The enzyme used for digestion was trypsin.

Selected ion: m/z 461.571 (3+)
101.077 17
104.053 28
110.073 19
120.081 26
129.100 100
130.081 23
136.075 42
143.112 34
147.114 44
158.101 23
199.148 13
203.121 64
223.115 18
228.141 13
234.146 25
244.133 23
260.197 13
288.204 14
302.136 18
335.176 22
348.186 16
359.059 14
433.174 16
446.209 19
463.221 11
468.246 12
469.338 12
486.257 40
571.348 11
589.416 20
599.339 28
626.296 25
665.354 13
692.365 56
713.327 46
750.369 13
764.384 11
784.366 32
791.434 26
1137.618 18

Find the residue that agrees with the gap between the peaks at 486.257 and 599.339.
Observed difference: 113.082. Matching residue: leucine or isoleucine (L/I). Residue mass: 113.084.

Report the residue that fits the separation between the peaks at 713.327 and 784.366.
Gap: 71.039 | Match: alanine (A) | Residue mass: 71.037

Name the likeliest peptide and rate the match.
KDELIASYQGMK
Estimated probability: 99%
Other contenders: none found

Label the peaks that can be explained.
713.327,y6
147.114,y1
136.075,Y immonium
486.257,b4
784.366,y7
599.339,b5
104.053,M immonium
626.296,y5
244.133,b2
335.176,y3
446.209,y4-NH3
468.246,b4-H2O
571.348,a5

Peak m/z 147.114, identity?
The ion observed at m/z 147.114 is y1. It represents the last residue (K), charge 1+.

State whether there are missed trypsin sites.
The peptide has 1, after K1.

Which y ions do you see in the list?
y1, y3, y5, y6 and y7.